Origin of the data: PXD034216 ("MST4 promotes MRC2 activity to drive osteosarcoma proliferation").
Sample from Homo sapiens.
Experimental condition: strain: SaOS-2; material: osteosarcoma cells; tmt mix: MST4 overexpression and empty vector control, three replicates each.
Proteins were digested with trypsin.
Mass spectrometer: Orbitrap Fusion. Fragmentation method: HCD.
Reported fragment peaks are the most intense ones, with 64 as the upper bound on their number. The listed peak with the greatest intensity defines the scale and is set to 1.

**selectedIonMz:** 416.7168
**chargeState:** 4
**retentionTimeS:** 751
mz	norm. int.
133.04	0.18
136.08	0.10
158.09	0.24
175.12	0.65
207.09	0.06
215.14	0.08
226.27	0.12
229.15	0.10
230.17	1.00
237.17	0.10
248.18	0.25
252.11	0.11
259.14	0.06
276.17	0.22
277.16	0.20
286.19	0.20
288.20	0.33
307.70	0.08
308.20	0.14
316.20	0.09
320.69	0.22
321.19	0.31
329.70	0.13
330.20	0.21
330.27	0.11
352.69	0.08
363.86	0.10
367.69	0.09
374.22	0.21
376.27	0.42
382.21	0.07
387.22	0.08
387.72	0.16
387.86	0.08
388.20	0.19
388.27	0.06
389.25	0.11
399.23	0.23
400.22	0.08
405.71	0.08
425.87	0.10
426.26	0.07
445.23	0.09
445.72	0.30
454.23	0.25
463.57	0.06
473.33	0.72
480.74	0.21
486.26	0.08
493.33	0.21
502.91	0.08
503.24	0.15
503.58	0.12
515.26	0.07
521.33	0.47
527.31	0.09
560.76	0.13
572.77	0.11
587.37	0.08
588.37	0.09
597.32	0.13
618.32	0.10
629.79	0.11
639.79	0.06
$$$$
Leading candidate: (+229.16)-RGTC(+57.02)ADRDNLTR [almost certain]
Modified residues: a TMT 6/10/11-plex tag on the N-terminus and carbamidomethylation on C4
Monoisotopic mass: 1662.8423 Da
Protein: Caspase-6 (CASP6, P55212)
Protein positions: 65-76
Taxon: Homo sapiens
Matched peaks:
230.17  intact tag
175.12  y1+
445.72  b6++
158.09  y1-NH3+
276.17  y2+
480.74  y8++
388.20  b5++
133.04  imm(C(cam))
387.72  y6++
560.76  y9++
389.25  y3+
572.77  b8-NH3++
629.79  b9-NH3++
618.32  y5+
425.87  b9+++
527.31  b3-NH3+
445.23  y7++
352.69  b4++
387.86  b8+++
486.26  y4-NH3+
426.26  b2-NH3+
515.26  b7-NH3++
259.14  y2-NH3+
639.79  y11++
463.57  b10+++